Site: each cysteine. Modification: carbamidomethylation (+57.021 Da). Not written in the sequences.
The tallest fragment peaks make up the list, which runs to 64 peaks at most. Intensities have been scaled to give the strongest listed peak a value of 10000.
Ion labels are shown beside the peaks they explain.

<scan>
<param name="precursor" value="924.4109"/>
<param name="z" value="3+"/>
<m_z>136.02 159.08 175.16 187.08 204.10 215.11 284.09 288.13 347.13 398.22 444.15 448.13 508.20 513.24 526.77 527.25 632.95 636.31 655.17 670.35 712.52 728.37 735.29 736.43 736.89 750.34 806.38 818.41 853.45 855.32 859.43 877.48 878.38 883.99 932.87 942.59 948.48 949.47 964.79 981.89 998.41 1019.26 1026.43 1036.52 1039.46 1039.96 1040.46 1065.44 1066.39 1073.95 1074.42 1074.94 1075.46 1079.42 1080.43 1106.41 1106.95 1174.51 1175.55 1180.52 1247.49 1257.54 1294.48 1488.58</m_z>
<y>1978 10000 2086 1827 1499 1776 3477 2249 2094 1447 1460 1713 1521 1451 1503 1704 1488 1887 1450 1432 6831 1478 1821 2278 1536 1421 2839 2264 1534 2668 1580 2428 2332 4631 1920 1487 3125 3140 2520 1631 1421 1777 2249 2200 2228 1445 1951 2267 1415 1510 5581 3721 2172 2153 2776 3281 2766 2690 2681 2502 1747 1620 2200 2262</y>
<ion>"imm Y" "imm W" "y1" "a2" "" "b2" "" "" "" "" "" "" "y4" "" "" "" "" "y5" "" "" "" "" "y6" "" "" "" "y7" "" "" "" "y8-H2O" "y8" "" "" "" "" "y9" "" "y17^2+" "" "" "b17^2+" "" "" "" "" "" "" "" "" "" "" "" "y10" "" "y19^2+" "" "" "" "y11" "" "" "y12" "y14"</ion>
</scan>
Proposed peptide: ITWCPWYM(+15.99)EGHNTMAAAVQFADR [98%]
PTMs: oxidation on M8
Formula: C123H175N33O35S3
Calculated monoisotopic mass: 2770.2090 Da
Error: +0.7 ppm
Matched intensity: 33%
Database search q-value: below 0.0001
From protein: Glycogen synthase (glgA, Q113E3)
Residues whose order the peaks leave open: I1-T2, W3-C4, P5-W6, Y7-E9, G10-H11, F20-D22

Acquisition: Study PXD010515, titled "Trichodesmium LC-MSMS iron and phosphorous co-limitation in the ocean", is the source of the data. The sample material stems from Trichodesmium erythraeum IMS101. Recorded for this sample: strain: IMS101. For digestion, trypsin was used. Tandem mass spectra were obtained on Orbitrap Fusion. The fragment scans are low resolution (about ±0.5 m/z).